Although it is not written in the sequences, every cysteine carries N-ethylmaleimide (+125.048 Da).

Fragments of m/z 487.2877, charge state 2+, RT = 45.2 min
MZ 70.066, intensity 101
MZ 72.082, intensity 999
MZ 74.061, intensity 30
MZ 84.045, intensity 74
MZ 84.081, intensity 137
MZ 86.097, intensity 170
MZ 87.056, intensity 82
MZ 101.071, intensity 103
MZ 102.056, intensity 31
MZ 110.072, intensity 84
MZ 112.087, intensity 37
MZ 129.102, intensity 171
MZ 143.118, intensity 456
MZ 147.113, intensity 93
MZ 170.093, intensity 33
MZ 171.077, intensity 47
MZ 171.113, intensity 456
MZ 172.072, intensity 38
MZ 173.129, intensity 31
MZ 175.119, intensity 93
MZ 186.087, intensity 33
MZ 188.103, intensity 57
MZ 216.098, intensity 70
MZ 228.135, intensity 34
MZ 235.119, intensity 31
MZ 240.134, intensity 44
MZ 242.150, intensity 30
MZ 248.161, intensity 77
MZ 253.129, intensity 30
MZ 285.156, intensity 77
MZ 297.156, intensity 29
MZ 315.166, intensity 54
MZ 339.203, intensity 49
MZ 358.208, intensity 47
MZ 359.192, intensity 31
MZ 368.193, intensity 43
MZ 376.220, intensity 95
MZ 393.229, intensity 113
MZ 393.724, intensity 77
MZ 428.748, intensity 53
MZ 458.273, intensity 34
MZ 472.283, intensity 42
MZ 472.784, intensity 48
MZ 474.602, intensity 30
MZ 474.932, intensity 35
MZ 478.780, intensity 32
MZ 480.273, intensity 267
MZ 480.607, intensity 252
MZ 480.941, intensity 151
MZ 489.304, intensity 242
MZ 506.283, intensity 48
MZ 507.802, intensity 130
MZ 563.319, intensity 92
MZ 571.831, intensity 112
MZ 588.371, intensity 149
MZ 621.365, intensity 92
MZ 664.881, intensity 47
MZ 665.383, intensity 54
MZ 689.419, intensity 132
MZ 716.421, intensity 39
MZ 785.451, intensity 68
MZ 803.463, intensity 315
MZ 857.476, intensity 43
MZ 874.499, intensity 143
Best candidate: ANVTLINTK
Chance of being right: 95%
Molecular formula: C42H76N12O14
Calculated monoisotopic mass: 972.5604 Da
Mass error: +0.5 ppm
Matched intensity: 33%
Backbone bonds with an ion: 5 of 8
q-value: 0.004
Neutral mass: 972.561 Da
Order taken from the database: A1-N2, L5-N7
Ion assignments: [(147.113, "y1"), (248.161, "y2"), (588.371, "y5"), (689.419, "y6"), (186.087, "b2"), (285.156, "b3"), (129.102, "y1-H2O"), (368.193, "b4-H2O"), (297.156, "int. NVT-H2O"), (315.166, "int. NVT"), (72.082, "imm. V"), (74.061, "imm. T"), (84.081, "imm. K-NH3"), (86.097, "imm. L/I"), (87.056, "imm. N")]

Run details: organism=Drosophila melanogaster. Sample conditions: strain: S2R+; material: cells; genotype: control knockdown (lacZ dsRNA). The enzyme used for digestion was trypsin. Fragment spectra were generated by HCD and measured on Q Exactive Plus.